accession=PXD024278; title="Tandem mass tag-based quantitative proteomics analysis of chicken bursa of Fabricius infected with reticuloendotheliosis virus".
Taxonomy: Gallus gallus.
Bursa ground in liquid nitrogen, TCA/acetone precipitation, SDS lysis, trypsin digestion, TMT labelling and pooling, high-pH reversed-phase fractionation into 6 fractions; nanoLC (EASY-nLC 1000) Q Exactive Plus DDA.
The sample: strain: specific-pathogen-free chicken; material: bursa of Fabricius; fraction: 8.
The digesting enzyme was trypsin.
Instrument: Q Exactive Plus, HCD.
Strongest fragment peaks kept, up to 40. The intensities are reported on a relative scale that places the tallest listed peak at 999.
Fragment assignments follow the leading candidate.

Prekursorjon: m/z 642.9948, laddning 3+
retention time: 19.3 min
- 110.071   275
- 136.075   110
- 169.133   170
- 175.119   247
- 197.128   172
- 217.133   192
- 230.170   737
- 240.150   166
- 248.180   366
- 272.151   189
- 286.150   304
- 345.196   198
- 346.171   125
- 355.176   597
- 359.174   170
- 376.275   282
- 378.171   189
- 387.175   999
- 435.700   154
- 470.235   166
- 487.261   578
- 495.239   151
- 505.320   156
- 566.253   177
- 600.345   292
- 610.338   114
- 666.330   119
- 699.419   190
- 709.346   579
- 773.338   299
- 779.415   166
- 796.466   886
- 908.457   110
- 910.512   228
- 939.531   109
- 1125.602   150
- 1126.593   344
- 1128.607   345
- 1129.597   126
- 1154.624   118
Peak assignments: 175.12 = y1 +R, 487.26 = y4 +PTN, 600.35 = y5 +L, 699.42 = y6 +V, 796.47 = y7 +P, 910.51 = y8 +N, 1154.62 = y10 +PF, 286.15 = b3++ +[TMT6plex]-GM[Oxidation]H, 773.34 = b5 +SD, 387.18 = b5++, 435.70 = b6++ +P, 566.25 = b8++ +FN, 470.24 = y4-NH3, 709.35 = b5-CH4SO, 378.17 = b5-H2O++, 169.13 = PV-CO internal, 197.13 = PV internal, 110.07 = imm(H), 230.17 = tag ion
Leading candidate: [TMT6plex]-GM[Oxidation]HSDPFNPVLPTNR (99%)
Modified residues: a TMT 6/10/11-plex tag on the N-terminus and oxidation on M2; Monoisotopic mass: 1925.9621 Da; Error: +0.3 ppm; Explained intensity: 61%; Backbone bonds with an ion: 9 of 14; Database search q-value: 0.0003; Order not fixed by the main ion series: G1-H3, S4-D5, P12-N14
Further peaks fit a co-eluting peptide: [TMT6plex]-DSSFIEK[TMT6plex], 2+, precursor 642.37. Ions: 376.28 = y1, 505.32 = y2, 666.33 = b4, 779.42 = b5, 908.46 = b6, 939.53 = y6